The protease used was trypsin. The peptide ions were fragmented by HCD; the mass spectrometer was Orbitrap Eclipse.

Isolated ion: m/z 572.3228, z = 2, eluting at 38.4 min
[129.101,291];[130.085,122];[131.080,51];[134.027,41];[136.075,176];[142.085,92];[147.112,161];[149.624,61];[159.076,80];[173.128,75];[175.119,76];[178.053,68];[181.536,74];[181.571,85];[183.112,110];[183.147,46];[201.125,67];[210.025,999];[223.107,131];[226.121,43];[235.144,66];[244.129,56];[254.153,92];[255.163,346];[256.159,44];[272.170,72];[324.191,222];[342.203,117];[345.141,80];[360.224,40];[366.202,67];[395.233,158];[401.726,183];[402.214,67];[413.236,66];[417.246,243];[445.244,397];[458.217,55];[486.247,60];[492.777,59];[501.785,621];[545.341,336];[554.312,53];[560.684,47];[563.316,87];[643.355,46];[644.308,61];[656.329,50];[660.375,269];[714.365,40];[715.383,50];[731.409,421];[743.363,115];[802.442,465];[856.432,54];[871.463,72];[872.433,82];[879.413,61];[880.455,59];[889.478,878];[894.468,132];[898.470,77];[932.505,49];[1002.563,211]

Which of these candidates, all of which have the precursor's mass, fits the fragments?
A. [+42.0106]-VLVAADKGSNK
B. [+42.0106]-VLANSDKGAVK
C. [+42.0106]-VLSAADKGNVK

C fits best.

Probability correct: 99%
Matched peaks:
147.112 y1 +K
360.224 y3 +NV
417.246 y4 +G
545.341 y5 +K
660.375 y6 +D
731.409 y7 +A
366.202 y7(2+)
802.442 y8 +A
401.726 y8(2+)
889.478 y9 +S
445.244 y9(2+)
1002.563 y10 +L
501.785 y10(2+)
142.085 b1 +[+42.0106]-V
342.203 b3 +LS
413.236 b4 +A
898.470 b9
129.101 y1-H2O
130.085 y1-NH3
714.365 y7-NH3
871.463 y9-H2O
872.433 y9-NH3
492.777 y10-H2O(2+)
324.191 b3-H2O
395.233 b4-H2O
880.455 b9-H2O
563.316 prec-H2O(2+)
131.080 SA-CO internal
159.076 SA internal
173.128 LS-CO internal
183.112 LS-H2O internal
201.125 LS internal
244.129 DK internal
345.141 SAAD internal